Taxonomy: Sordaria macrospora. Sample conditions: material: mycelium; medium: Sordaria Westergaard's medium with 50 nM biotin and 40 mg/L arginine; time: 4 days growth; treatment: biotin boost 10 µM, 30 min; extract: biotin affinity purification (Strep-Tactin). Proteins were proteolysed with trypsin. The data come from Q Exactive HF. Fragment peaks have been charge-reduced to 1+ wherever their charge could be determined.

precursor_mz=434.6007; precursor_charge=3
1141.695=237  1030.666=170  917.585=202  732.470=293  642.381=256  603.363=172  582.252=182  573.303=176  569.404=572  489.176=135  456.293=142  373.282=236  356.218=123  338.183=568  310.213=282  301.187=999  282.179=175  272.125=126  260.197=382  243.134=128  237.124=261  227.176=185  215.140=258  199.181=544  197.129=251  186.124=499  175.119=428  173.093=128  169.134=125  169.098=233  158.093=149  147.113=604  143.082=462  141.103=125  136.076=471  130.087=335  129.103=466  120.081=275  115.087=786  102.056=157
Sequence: AAEIK[Carbamidomethyl]YPVLLK
P(correct): 90%
Alternatives: none close
Modified residues: carbamidomethylation on K5
Chemical formula: C62H104N14O16
Monoisotopic mass: 1300.7755 Da
Mass error: +3.7 ppm
Matched intensity: 47%
Source protein: Uncharacterized protein (SMACR_01282, A0A8S8ZXI4)
Position in protein: 196-206
Organism: Sordaria macrospora
Assigned peaks: 147.113: y1, 260.197: y2, 373.282: y3, 569.404: y5, 732.470: y6, 917.585: y7, 1030.666: y8, 143.082: b2, 272.125: b3, 129.103: y1-H2O, 130.087: y1-NH3, 1141.695: y9-H2O, 115.087: a2, 310.213: int PVL, 102.056: imm(E), 136.076: imm(Y)